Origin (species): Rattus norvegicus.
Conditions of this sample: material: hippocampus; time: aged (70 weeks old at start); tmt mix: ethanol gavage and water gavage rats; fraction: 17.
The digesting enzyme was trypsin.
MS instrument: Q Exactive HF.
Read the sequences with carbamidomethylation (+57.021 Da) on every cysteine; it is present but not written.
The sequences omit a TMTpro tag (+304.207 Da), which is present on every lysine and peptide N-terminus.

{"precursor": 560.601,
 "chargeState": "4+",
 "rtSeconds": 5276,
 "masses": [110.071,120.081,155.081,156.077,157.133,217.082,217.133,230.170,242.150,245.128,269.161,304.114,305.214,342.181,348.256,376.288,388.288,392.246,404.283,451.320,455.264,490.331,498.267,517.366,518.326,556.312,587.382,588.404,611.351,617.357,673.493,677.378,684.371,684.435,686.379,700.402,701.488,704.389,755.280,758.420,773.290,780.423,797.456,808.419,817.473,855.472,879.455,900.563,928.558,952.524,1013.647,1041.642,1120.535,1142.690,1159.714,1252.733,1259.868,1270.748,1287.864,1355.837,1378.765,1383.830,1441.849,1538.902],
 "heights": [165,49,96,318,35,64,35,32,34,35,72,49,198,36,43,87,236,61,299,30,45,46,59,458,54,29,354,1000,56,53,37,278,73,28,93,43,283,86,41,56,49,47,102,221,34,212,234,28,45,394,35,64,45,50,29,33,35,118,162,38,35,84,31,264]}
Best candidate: VLALPGKPPFLTQLH
Chance of being right: 99%
Competing matches: none in contention
Modifications: only the fixed ones
Molecular formula: C95[13C]14H177N21[15N]4O24
Theoretical neutral mass: 2238.3749 Da
Bond coverage: 12 of 14
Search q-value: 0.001
Precursor neutral mass: 2238.375 Da
Matched peaks: imm. H = 110.071; imm. F = 120.081; int. PG = 155.081; y1 = 156.077; int. PF-CO = 217.133; int. QL = 242.150; int. PF = 245.128; y2 = 269.161; tag ion = 305.214; int. PPF = 342.181; a1 = 376.288; b1 = 404.283; int. PPFL = 455.264; int. GK = 490.331; y4 = 498.267; b2 = 517.366; int. PPFLT = 556.312; int. PGK = 587.382; b3 = 588.404; y5 = 611.351; a4 = 673.493; int. PPFLTQ = 684.371; int. PGKP = 684.435; int. PFLTQL = 700.402; b4 = 701.488; y6 = 758.420; y7 = 855.472; int. PGKPPF = 928.558; y8 = 952.524; a7 = 1259.868; b7 = 1287.864; y10 = 1441.849; y11 = 1538.902